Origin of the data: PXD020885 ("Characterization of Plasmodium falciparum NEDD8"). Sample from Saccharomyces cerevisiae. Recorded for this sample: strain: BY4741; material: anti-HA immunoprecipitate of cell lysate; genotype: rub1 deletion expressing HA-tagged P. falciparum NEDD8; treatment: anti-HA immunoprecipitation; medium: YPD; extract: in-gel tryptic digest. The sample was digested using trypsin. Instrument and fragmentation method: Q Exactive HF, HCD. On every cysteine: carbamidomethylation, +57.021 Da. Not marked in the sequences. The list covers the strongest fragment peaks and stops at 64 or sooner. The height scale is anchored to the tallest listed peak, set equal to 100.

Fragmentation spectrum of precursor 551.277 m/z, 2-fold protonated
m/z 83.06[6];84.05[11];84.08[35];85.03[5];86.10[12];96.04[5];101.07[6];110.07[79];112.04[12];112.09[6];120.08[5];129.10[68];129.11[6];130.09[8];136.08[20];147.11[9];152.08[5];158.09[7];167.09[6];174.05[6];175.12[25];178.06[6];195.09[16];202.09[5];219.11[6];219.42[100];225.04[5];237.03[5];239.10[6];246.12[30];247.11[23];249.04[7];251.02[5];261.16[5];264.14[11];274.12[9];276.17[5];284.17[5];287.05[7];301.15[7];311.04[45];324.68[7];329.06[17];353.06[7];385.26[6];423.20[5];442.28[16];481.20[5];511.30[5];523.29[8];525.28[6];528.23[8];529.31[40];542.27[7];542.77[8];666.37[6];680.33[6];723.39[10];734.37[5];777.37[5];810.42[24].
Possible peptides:
- QYSGHSGPIR, secure
Calculated mass: 1100.5363 Da; Share of listed intensity explained: 38%; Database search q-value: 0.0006; Source protein: Ribosome biogenesis protein YTM1 (YTM1, Q12024); Location: 139-148
Assigned peaks: 175.12 y1+; 385.26 y3+; 442.28 y4+; 529.31 y5+; 666.37 y6+; 723.39 y7+; 810.42 y8+; 158.09 y1-NH3+; 511.30 y5-H2O+; 324.68 y6-H2O++; 274.12 b2-H2O+; 101.07 a1+; 264.14 a2+; 542.27 precursor-H2O++; 84.05 immonium Q-NH3; 86.10 immonium L/I; 110.07 immonium H; 112.09 immonium R-NH3; 129.11 immonium R; 136.08 immonium Y; 542.77 precursor-H2O++ 13C